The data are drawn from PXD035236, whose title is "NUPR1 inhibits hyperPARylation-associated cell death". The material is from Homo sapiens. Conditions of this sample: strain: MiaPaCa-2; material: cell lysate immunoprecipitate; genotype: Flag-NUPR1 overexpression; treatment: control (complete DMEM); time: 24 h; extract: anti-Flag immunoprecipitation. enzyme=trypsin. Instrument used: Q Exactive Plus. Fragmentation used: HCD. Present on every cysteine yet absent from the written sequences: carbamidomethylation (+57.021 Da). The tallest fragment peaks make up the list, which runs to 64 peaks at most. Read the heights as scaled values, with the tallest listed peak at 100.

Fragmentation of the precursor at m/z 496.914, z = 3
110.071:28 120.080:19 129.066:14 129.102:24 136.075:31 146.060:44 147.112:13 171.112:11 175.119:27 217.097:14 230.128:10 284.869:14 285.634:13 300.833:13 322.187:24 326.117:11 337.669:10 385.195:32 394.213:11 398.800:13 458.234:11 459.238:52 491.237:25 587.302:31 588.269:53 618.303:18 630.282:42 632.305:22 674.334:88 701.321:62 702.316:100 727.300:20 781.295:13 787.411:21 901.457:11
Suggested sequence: RSNTENLSQHFR - 0.99
Theoretical neutral mass: 1487.7229 Da
Share of listed intensity explained: 55%
Bonds covered: 8 of 11
Measured neutral mass: 1487.720 Da
Order not fixed by the main ion series: R1-T4
Labelled peaks:
110.071	H immonium
120.080	F immonium
175.119	y1
230.128	y3++
285.634	b5-H2O++
322.187	y2
337.669	y5++
394.213	y6++
459.238	b4
491.237	parent-NH3+++
587.302	y4
588.269	b5
674.334	y5
702.316	b6
787.411	y6
901.457	y7